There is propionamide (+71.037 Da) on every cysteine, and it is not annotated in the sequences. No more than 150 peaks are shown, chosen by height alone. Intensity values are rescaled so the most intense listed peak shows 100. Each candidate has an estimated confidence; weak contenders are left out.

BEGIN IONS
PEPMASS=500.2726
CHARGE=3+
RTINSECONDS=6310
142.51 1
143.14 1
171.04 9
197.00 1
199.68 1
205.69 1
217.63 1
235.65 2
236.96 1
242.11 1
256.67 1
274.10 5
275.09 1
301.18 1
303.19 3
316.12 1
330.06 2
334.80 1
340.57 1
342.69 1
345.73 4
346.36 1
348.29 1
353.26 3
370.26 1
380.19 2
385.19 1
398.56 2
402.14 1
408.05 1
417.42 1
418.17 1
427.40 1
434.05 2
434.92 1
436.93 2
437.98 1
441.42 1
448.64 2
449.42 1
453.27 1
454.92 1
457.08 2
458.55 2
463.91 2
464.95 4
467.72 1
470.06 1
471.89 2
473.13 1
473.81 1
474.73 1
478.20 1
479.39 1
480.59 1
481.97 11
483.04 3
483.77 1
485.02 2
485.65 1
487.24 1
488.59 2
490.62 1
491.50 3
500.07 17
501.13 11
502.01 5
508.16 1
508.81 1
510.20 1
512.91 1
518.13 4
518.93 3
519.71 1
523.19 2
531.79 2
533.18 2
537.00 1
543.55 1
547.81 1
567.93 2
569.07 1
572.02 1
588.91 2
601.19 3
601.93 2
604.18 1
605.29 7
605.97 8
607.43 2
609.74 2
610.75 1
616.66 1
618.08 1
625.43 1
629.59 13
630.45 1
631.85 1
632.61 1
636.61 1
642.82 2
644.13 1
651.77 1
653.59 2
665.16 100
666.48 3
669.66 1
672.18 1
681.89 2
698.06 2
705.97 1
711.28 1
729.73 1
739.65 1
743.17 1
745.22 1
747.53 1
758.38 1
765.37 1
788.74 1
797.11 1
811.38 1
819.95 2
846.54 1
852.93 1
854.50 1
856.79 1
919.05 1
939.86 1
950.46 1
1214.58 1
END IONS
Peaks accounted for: 601.19 = y11(2+) | 629.59 = y12(2+) | 665.16 = y13(2+) | 171.04 = b2 | 345.73 = b7-H2O(2+)
Sequences that fit: {"GIAGDFFVFKAAGAK": "favoured"}

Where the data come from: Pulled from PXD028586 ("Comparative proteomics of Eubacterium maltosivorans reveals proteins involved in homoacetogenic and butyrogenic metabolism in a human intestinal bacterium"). The sample was sourced from Eubacterium maltosivorans. Eubacterium maltosivorans, a human intestinal acetogen, was grown on lactate plus acetate, on H2/CO2, or on glucose to find proteins involved in lactate use and in the Wood-Ljungdahl pathway. Cell proteomes from each growth condition (three biological replicates each) were compared. Recorded for this sample: material: cells; time: late exponential phase. The digestion used trypsin. Measured on LTQ Orbitrap (CID). Fragment masses are of low resolution, good to about 0.5 m/z.